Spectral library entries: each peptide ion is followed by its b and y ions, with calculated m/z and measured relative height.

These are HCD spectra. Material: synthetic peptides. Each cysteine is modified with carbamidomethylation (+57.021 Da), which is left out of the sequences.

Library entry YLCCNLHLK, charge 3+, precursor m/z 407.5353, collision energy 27
147.113 = 240 "y1"
260.197 = 230 "y2"
277.155 = 150 "b2"
312.695 = 20 "y5^2"
392.710 = 90 "y6^2"
397.256 = 220 "y3"
437.185 = 30 "b3"
472.726 = 999 "y7^2"
510.340 = 130 "y4"
529.268 = 340 "y8^2"
624.383 = 210 "y5"
784.413 = 380 "y6"
944.444 = 140 "y7"

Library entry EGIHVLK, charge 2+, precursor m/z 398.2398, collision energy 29
147.113 = 999 "y1"
187.071 = 118 "b2"
248.666 = 441 "y4^2"
260.197 = 543 "y2"
305.208 = 103 "y5^2"
333.719 = 191 "y6^2"
359.265 = 441 "y3"
437.214 = 191 "b4"
496.324 = 470 "y4"
536.283 = 176 "b5"
609.408 = 59 "y5"
649.367 = 147 "b6"
666.430 = 162 "y6"

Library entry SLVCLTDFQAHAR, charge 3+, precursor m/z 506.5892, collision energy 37
175.119 = 230 "y1"
192.111 = 30 "y3^2"
201.123 = 999 "b2"
246.156 = 260 "y2"
291.659 = 10 "y5^2"
300.192 = 80 "b3"
365.193 = 130 "y6^2"
383.215 = 340 "y3"
422.707 = 80 "y7^2"
454.252 = 589 "y4"
460.222 = 10 "b4"
473.230 = 180 "y8^2"
529.773 = 80 "y9^2"
582.311 = 410 "y5"
609.788 = 70 "y10^2"
672.324 = 20 "b12^2"
729.379 = 659 "y6"
844.406 = 529 "y7"
945.454 = 929 "y8"
1058.538 = 290 "y9"
1218.568 = 30 "y10"

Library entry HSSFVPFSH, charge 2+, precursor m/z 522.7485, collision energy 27
156.077 = 999 "y1"
225.098 = 639 "b2"
243.109 = 440 "y2"
312.130 = 40 "b3"
328.164 = 40 "b6^2"
390.177 = 60 "y3"
459.199 = 110 "b4"
487.230 = 929 "y4"
558.267 = 569 "b5"
586.298 = 80 "y5"
655.320 = 20 "b6"
733.367 = 60 "y6"
802.388 = 160 "b7"
820.399 = 270 "y7"
889.420 = 190 "b8"
907.431 = 300 "y8"